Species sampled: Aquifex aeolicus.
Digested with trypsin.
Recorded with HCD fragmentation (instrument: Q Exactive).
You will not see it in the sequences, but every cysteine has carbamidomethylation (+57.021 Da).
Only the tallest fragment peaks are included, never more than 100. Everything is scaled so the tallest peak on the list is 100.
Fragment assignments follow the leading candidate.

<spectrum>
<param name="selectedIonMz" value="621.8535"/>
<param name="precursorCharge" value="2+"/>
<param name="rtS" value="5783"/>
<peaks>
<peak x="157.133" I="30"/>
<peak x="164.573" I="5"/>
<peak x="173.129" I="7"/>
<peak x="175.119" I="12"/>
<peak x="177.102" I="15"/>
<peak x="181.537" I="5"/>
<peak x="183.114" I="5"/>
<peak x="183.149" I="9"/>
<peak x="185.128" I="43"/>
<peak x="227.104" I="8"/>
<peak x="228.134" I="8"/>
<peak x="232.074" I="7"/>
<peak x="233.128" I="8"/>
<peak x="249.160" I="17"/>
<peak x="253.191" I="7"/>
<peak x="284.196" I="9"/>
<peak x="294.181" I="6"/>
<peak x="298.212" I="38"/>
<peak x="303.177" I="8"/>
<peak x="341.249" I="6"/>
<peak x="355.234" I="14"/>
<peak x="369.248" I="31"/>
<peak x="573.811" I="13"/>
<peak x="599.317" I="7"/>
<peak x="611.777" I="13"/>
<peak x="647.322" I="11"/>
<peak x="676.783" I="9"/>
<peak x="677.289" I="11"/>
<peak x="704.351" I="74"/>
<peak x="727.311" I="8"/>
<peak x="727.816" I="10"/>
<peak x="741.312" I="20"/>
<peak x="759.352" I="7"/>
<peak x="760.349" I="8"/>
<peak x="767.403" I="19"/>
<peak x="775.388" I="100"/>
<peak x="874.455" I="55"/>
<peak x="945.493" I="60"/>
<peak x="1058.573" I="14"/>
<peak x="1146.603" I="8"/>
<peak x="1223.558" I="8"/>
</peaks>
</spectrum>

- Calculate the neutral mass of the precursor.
  1241.692 Da; that is (m/z − 1.00728) times 2.

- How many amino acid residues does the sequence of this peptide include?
  Number of residues: 12.

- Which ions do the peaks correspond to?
  m/z 157.13: a2
m/z 175.12: y1
m/z 185.13: b2
m/z 228.13: internal-VAG
m/z 284.20: internal-IAV
m/z 298.21: b3
m/z 303.18: y2
m/z 355.23: internal-IAVA
m/z 369.25: b4
m/z 704.35: y6
m/z 775.39: y7
m/z 874.46: y8
m/z 945.49: y9
m/z 1058.57: y10

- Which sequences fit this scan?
  ALIAVAGCLAQR, confident

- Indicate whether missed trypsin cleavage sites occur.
  None.

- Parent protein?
  tRNA-2-methylthio-N(6)-dimethylallyladenosine synthase (miaB, O66638), residues 75 to 86.

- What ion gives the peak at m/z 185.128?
  m/z 185.128 corresponds to b2, i.e. the first 2 residues (AL), charge 1+.